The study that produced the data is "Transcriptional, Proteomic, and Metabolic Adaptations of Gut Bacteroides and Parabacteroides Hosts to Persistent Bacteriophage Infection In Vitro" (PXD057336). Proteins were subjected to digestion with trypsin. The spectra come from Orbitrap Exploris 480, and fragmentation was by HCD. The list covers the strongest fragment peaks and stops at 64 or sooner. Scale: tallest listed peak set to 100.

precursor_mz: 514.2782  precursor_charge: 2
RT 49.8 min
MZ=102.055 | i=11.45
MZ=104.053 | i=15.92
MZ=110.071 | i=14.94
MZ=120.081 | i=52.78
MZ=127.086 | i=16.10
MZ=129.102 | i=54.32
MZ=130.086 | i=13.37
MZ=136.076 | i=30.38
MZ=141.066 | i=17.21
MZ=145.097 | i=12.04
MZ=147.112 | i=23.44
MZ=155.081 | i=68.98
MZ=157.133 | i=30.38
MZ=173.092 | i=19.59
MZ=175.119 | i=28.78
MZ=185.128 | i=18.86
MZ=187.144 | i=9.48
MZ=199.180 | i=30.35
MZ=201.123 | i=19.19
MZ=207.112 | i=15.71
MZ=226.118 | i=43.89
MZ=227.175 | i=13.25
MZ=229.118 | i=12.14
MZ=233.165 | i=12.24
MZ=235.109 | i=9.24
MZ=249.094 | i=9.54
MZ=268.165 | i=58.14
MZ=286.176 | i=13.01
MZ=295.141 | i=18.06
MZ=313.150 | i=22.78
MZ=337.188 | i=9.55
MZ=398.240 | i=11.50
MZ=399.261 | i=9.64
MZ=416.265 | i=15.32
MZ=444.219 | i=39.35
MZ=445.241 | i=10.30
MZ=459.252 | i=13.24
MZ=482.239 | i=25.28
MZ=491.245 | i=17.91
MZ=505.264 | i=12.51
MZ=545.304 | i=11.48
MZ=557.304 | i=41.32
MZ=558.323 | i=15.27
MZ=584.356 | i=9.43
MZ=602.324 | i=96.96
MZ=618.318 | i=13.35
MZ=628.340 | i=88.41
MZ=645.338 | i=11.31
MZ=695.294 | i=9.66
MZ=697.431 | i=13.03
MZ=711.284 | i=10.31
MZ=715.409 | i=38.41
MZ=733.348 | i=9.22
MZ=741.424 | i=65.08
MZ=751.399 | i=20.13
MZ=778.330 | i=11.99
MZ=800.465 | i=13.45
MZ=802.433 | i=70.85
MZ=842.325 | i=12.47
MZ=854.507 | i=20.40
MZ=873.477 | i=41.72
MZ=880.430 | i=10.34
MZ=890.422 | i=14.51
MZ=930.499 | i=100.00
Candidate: PGASLGEAIGR (prob. 99%)
PTMs: none
Monoisotopic mass: 1026.5458 Da
Explained intensity: 36%
Order not shown by the fragments: A8-G10
Peak labels: 102.055 -> E immonium, 127.086 -> a2, 155.081 -> b2, 175.119 -> y1, 226.118 -> b3, 295.141 -> b4-H2O, 313.150 -> b4, 416.265 -> y4, 545.304 -> y5, 602.324 -> y6, 715.409 -> y7, 802.433 -> y8, 873.477 -> y9, 930.499 -> y10